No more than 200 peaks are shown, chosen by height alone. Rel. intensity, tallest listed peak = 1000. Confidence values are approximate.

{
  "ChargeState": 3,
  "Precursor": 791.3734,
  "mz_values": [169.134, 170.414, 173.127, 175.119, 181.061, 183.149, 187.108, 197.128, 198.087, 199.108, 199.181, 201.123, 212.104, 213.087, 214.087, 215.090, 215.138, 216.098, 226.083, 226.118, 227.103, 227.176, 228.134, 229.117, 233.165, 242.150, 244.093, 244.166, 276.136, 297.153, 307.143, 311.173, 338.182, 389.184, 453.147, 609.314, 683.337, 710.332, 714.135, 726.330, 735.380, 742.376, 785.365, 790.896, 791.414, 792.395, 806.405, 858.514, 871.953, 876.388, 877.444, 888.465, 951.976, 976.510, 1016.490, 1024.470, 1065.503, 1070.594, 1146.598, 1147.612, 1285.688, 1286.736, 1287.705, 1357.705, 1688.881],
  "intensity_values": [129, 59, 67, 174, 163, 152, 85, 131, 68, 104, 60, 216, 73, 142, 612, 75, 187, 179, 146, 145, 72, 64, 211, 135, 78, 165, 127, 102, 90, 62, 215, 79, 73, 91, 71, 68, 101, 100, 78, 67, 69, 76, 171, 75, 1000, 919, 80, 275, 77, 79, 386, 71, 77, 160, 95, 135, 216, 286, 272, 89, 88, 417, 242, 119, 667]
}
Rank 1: QDPEC[Carbamidomethyl]C[Carbamidomethyl]SVLHGLVAAVESLC[Carbamidomethyl]K
Estimated confidence: 99%
Calculated monoisotopic mass: 2371.0970 Da
Precursor error: +0.6 ppm
Cleavages seen: 10 of 20
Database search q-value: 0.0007
Protein: Integrator complex subunit 13 isoform X1 (ints13, A0A8M6Z599)
Species: Danio rerio
Observed mass: 2371.098 Da
Order taken from the database: Q1-D2, C6-H10, G11-L12, V16-L19, C20-K21
Peak assignments: 216.098 a2 | 226.083 b2-H2O | 242.150 VAA internal | 244.093 b2 | 307.143 y2 | 735.380 y6 | 785.365 precursor-H2O(3+) | 806.405 y7 | 871.953 y16(2+) | 877.444 y8 | 951.976 y17(2+) | 976.510 y9 | 1016.490 y18(2+) | 1024.470 b19-H2O(2+) | 1146.598 y11

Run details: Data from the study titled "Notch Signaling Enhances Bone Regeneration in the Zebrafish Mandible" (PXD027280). The analysed material came from Danio rerio. Recorded for this sample: material: regenerating mandible tissue. Proteolytic enzyme: trypsin. The spectra were recorded on Q Exactive HF. Peaks come from MaxQuant's processed lists, in which most multiply charged fragments are given as 1+.